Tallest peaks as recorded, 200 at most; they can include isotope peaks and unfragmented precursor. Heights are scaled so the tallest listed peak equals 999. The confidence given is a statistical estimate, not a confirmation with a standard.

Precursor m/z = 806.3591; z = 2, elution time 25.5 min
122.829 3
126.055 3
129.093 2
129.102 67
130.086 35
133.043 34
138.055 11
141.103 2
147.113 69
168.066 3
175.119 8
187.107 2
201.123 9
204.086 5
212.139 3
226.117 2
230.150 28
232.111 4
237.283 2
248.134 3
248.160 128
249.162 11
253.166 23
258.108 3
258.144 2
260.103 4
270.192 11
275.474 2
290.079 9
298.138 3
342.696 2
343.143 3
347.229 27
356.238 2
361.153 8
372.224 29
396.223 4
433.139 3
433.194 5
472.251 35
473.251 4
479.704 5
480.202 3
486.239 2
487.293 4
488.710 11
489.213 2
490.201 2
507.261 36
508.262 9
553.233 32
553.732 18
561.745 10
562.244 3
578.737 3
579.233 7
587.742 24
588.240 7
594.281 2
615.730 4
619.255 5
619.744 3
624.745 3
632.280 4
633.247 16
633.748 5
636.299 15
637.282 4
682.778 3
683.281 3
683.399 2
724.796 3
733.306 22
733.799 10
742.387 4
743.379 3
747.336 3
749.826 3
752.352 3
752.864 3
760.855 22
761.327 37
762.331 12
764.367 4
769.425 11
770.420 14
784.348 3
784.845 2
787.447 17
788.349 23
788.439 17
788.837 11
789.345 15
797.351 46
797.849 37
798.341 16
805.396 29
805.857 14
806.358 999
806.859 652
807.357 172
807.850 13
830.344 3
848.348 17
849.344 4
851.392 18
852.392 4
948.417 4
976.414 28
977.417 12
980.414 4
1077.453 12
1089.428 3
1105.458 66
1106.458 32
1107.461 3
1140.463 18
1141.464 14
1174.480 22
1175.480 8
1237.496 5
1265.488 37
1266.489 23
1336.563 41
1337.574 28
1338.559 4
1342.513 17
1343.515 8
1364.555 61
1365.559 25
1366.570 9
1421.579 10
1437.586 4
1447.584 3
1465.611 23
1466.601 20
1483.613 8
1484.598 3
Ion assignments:
129.102	y1-H2O
130.086	y1-NH3
133.043	imm(C(cam))
147.113	y1
201.123	internal VT
230.150	y2-H2O
248.160	y2
249.162	y2 M+1
253.166	b2-NH3
258.108	internal QE
270.192	b2
290.079	internal C[Carbamidomethyl]E
343.143	internal C[Carbamidomethyl]VT-H2O
347.229	y3
361.153	internal C[Carbamidomethyl]VT
472.251	b4
473.251	b4 M+1
479.704	b8-H2O 2+
480.202	b8-H2O 2+ M+1
488.710	b8 2+
489.213	b8 2+ M+1
507.261	y4
508.262	y4 M+1
553.233	b9 2+
553.732	b9 2+ M+1
619.744	y10-NH3 2+
632.280	b5
633.247	b10 2+
633.748	b10 2+ M+1
636.299	y5
682.778	b11 2+
683.281	b11 2+ M+1
724.796	b12-NH3 2+
733.306	b12 2+
747.336	y6-NH3
749.826	y12 2+
761.327	b6
762.331	b6 M+1
764.367	y6
797.351	parent-H2O 2+
797.849	parent-H2O 2+ M+1
806.358	parent 2+
806.859	parent 2+ M+1
807.357	parent 2+ M+2
830.344	b7-H2O
848.348	b7
849.344	b7 M+1
851.392	y7
852.392	y7 M+1
948.417	a8
976.414	b8
977.417	b8 M+1
1105.458	b9
1106.458	b9 M+1
1107.461	b9 M+2
1140.463	y9
1141.464	y9 M+1
1237.496	y10-H2O
1265.488	b10
1266.489	b10 M+1
1336.563	a11
1337.574	a11 M+1
1342.513	y11
1343.515	y11 M+1
1364.555	b11
1365.559	b11 M+1
1366.570	b11 M+2
1447.584	b12-H2O
1465.611	b12
Proposed sequence: LRSDC[Carbamidomethyl]ESQEC[Carbamidomethyl]VTK - high, 99%
Chemical formula: C62H106N20O26S2
Calculated monoisotopic mass: 1610.7029 Da
Precursor mass error: +0.5 ppm
Explained intensity: 86%
Bond coverage: 11 of 12
Measured neutral mass: 1610.704 Da
Stretches of unproven order: S3-D4

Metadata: Organism of origin: Homo sapiens. Protease for the digest: trypsin. Acquired on Q Exactive Plus with HCD.